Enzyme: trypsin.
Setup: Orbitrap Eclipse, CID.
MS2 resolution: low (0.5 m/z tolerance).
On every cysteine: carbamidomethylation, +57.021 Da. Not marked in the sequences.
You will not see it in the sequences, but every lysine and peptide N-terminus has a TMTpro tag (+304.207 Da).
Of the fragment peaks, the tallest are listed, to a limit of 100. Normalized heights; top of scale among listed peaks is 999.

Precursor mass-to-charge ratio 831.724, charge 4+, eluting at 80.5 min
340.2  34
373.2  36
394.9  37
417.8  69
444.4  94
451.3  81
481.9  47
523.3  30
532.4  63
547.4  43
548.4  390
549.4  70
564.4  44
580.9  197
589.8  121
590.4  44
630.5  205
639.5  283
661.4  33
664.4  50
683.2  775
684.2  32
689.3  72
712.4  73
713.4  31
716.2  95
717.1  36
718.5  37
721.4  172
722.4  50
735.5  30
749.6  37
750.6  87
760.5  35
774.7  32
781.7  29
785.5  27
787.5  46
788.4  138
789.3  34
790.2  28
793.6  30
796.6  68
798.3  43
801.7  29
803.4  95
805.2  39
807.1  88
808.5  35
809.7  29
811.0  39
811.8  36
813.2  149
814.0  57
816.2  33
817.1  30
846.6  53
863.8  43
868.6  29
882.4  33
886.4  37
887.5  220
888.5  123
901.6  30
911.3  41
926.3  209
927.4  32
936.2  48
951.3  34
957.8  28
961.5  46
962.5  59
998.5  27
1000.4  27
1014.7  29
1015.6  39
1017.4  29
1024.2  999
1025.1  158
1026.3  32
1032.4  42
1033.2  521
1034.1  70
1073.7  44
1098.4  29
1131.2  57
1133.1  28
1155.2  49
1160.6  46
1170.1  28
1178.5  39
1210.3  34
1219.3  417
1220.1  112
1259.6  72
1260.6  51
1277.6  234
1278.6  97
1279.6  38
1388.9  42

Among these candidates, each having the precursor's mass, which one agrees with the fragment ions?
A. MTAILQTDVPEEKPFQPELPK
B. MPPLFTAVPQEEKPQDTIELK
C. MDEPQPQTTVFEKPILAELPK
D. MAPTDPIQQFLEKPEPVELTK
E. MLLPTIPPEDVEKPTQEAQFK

MTAILQTDVPEEKPFQPELPK, option A. For the b and y ions, the match counts are 27 for A, 9 for B, 10 for C, 3 for D and 6 for E.

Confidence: very high, 99%
Peak assignments: 444.4 = y5++; 451.3 = y1; 548.4 = y2; 549.4 = y2 isotope; 589.8 = b8++; 630.5 = y8++; 639.5 = b9++; 661.4 = y3; 683.2 = y12+++; 716.2 = y13+++; 721.4 = b4; 722.4 = b4 isotope; 788.4 = y15+++; 887.5 = y5; 888.5 = y5 isotope; 962.5 = b6; 1015.6 = y6; 1024.2 = y12++; 1033.2 = b13++; 1131.2 = y14++; 1155.2 = b15++; 1178.5 = b8; 1219.3 = b16++; 1277.6 = b9; 1278.6 = b9 isotope